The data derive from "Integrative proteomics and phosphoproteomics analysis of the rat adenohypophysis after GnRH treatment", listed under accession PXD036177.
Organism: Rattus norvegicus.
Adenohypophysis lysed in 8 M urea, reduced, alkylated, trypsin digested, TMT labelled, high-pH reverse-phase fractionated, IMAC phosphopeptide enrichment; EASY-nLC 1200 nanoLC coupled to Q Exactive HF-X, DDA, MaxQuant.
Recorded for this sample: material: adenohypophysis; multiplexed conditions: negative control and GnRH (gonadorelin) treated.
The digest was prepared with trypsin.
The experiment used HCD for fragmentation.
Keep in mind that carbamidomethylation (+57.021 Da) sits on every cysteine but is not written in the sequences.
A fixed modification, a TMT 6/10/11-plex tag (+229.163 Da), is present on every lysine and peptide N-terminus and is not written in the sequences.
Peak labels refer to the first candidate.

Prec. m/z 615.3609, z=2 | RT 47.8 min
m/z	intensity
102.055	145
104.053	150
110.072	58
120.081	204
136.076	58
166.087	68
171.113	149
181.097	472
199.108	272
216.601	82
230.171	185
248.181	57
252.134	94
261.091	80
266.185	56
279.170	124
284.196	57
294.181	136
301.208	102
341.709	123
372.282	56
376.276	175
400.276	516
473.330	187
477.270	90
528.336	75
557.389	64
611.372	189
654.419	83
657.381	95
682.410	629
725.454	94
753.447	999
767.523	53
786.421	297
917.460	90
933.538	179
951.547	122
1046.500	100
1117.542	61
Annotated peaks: 166.09 (y1), 279.17 (y2), 477.27 (y4), 301.21 (b1), 400.28 (b2), 611.37 (b5), 682.41 (b6), 753.45 (b7), 951.55 (b9), 933.54 (b9-H2O), 372.28 (a2), 654.42 (a6), 725.45 (a7), 171.11 (int(PT-CO)), 181.10 (int(PT-H2O)), 199.11 (int(PT)), 120.08 (Imm-F), 230.17 (tag ion)
Putative IDs:
1. AVPGGAAPTIF [confident]
Modifications: only the fixed ones
Chemical formula: C55[13C]4H93N12[15N]O15
Intensity explained: 66%
Backbone bonds with an ion: 7 of 10
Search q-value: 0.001
Peptide ends: one end was not made by the enzyme
Order not shown by the fragments: P3-G5, P8-T9